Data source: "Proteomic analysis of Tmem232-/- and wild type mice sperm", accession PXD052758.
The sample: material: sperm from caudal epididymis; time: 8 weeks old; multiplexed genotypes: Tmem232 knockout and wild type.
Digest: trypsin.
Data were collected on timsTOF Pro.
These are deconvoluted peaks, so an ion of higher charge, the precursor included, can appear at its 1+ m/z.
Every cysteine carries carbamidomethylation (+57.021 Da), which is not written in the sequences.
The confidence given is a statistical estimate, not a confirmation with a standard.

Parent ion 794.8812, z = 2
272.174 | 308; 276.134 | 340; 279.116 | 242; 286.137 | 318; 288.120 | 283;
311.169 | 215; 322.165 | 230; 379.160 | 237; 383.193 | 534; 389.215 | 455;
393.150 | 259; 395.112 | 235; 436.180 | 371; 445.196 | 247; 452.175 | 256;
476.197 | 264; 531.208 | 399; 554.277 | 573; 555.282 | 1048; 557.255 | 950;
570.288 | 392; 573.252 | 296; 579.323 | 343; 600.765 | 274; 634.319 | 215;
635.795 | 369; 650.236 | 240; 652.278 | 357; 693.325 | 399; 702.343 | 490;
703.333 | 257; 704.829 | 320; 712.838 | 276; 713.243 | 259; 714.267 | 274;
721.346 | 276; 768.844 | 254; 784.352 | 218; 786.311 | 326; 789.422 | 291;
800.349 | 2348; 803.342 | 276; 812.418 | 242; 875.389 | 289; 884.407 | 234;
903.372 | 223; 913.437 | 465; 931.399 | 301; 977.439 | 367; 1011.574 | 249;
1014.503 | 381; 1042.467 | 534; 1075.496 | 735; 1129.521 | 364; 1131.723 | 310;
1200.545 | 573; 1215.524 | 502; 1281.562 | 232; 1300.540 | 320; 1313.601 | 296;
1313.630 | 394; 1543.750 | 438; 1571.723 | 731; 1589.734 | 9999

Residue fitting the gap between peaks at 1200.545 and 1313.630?
The match is leucine or isoleucine (L/I): gap 113.085, residue mass 113.084.

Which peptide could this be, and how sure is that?
FQLSAEIMDHQNR (confident)

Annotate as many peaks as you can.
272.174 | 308 n/a; 276.134 | 340 b2; 279.116 | 242 n/a; 286.137 | 318 n/a; 288.120 | 283 internal SAE;
311.169 | 215 n/a; 322.165 | 230 n/a; 379.160 | 237 n/a; 383.193 | 534 n/a; 389.215 | 455 b3;
393.150 | 259 n/a; 395.112 | 235 n/a; 436.180 | 371 n/a; 445.196 | 247 n/a; 452.175 | 256 n/a;
476.197 | 264 n/a; 531.208 | 399 n/a; 554.277 | 573 y4; 555.282 | 1048 n/a; 557.255 | 950 y9(2+);
570.288 | 392 n/a; 573.252 | 296 n/a; 579.323 | 343 n/a; 600.765 | 274 y10(2+); 634.319 | 215 n/a;
635.795 | 369 n/a; 650.236 | 240 n/a; 652.278 | 357 y5-NH3; 693.325 | 399 n/a; 702.343 | 490 n/a;
703.333 | 257 n/a; 704.829 | 320 n/a; 712.838 | 276 y12-NH3(2+); 713.243 | 259 n/a; 714.267 | 274 n/a;
721.346 | 276 y12(2+); 768.844 | 254 n/a; 784.352 | 218 n/a; 786.311 | 326 n/a; 789.422 | 291 b7;
800.349 | 2348 y6; 803.342 | 276 n/a; 812.418 | 242 n/a; 875.389 | 289 n/a; 884.407 | 234 n/a;
903.372 | 223 n/a; 913.437 | 465 y7; 931.399 | 301 n/a; 977.439 | 367 n/a; 1011.574 | 249 n/a;
1014.503 | 381 n/a; 1042.467 | 534 y8; 1075.496 | 735 n/a; 1129.521 | 364 n/a; 1131.723 | 310 n/a;
1200.545 | 573 y10; 1215.524 | 502 n/a; 1281.562 | 232 n/a; 1300.540 | 320 n/a; 1313.601 | 296 n/a;
1313.630 | 394 y11; 1543.750 | 438 n/a; 1571.723 | 731 n/a; 1589.734 | 9999 n/a

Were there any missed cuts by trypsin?
The peptide contains none.

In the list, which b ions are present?
b2, b3 and b7.

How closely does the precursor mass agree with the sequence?
The calculated m/z is 794.8805, so the error is +0.9 ppm.

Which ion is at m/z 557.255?
You are looking at y9(2+) at m/z 557.255, which corresponds to the last 9 residues (AEIMDHQNR), charge 2+.